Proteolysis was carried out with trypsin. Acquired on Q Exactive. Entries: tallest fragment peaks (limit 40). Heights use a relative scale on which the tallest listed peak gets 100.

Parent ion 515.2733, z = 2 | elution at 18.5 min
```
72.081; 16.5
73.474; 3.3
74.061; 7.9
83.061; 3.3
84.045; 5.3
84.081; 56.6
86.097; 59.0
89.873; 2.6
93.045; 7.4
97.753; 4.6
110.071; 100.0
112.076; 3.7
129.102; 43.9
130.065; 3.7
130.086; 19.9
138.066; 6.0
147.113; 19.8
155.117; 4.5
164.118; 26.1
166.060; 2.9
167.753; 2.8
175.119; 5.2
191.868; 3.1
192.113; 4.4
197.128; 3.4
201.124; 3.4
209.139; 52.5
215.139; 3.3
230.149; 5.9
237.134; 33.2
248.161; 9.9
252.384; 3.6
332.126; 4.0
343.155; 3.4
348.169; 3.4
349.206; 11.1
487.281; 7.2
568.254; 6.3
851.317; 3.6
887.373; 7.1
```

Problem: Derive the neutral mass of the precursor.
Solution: Take the m/z, subtract 1.00728, multiply what remains by 2, and you get 1028.532 Da.

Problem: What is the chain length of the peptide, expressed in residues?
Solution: Residue count: 9.

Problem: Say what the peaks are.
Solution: {"147.113": "y1", "248.161": "y2", "349.206": "y3", "237.134": "b2", "568.254": "b5", "129.102": "y1-H2O", "130.086": "y1-NH3", "230.149": "y2-H2O", "348.169": "b3-H2O", "209.139": "a2", "197.128": "int IT-H2O", "215.139": "int IT", "332.126": "int EMA", "72.081": "imm V", "74.061": "imm T", "84.045": "imm E-H2O", "84.081": "imm K-NH3", "86.097": "imm L/I", "110.071": "imm H"}

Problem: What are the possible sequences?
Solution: HVEMAITTK
How sure: firm
Could also be: none close